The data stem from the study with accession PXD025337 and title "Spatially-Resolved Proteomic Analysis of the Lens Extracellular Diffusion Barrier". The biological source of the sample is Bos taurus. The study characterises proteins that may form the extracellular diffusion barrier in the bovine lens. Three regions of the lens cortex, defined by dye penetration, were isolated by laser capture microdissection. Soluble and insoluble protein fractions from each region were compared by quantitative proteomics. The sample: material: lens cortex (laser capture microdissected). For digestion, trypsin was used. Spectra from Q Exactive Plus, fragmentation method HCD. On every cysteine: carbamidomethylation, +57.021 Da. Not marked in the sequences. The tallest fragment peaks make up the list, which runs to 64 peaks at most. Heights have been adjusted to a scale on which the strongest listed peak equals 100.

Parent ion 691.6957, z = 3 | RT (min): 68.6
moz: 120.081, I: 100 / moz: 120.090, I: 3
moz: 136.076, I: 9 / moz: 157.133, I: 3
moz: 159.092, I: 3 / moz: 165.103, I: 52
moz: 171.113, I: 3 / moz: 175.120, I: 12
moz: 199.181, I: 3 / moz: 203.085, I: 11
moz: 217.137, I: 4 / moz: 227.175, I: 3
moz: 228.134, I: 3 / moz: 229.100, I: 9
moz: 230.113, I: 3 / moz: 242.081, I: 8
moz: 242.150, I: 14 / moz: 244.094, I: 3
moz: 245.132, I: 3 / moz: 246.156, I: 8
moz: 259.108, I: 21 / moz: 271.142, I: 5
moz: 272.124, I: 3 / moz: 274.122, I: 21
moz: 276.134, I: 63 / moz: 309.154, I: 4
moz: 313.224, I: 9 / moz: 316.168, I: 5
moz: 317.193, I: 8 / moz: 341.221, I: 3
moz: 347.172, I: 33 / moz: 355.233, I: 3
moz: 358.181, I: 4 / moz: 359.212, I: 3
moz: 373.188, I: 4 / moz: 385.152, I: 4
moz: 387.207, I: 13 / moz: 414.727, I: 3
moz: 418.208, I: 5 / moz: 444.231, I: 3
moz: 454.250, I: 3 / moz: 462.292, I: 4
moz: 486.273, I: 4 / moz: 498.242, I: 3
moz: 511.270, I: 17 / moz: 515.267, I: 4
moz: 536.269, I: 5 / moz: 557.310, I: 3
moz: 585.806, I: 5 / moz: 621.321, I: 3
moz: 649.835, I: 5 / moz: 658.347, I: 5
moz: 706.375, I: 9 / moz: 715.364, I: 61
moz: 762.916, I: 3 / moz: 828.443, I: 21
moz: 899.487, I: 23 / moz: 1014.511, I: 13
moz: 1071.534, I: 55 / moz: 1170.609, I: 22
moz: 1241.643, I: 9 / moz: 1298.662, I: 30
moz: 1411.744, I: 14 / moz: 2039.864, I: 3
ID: FQAAMLLGAVGDALGFGHAAR
Confidence in the match: 99%
PTMs: none
Theoretical neutral mass: 2072.0626 Da
Precursor error: +1.3 ppm
Explained intensity: 83%
Protein match: Inactive ADP-ribosyltransferase ARH2 (ADPRHL1, Q3ZBM1)
Organism: Bos taurus
Precursor neutral mass: 2072.065 Da
Identified fragments:
120.081: imm(F)
276.134: b2
715.364: y7
1071.534: y11
347.172: b3
1298.662: y14
899.487: y9
1170.609: y12
828.443: y8
274.122: int(AAM)
259.108: b2-NH3
511.270: y5
242.150: int(LGA)
1411.744: y15
1014.511: y10
387.207: int(AAML)
175.120: y1
203.085: int(AM)
1241.643: y13
706.375: y15^2
317.193: y3
246.156: y2
316.168: int(AML)
658.347: y6
585.806: y12^2
649.835: y14^2
271.142: int(QAA)
418.208: b4
536.269: y11^2
358.181: y7^2
217.137: int(ML-CO)
244.094: int(GDA)
245.132: int(ML)
171.113: int(LG)
762.916: y16^2
341.221: int(LGAV)
272.124: int(VGD)
621.321: y13^2
355.233: int(LLGA)
228.134: int(GAV)
414.727: y8^2
454.250: y4
199.181: int(LL-CO)
227.175: int(LL)